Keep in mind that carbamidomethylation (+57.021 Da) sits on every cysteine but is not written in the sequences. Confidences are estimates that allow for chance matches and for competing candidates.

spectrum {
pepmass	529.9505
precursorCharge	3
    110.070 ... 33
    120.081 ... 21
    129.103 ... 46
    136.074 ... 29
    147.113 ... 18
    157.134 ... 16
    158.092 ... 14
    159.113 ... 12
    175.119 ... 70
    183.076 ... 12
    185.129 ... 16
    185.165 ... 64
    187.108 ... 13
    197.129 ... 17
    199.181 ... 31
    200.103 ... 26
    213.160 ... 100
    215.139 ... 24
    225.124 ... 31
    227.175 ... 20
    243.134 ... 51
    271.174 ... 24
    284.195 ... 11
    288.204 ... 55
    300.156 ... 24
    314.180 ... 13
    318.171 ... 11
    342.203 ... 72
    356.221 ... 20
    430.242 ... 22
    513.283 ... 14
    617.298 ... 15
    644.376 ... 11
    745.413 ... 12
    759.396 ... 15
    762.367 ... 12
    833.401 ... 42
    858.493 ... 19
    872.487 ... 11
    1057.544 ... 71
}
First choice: GVDAQTQAQLLTNTK (confidence 60%)
Measured neutral mass: 1586.830 Da
Assigned peaks: 129.103 a2, 147.113 y1

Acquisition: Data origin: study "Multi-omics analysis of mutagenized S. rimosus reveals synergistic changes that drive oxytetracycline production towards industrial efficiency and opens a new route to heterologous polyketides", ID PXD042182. The origin of the sample is Streptomyces rimosus subsp. rimosus. Experimental condition: material: cells. The proteins were cleaved with trypsin. Run on Q Exactive HF. The software merged each recognised isotope cluster into one peak at charge 1.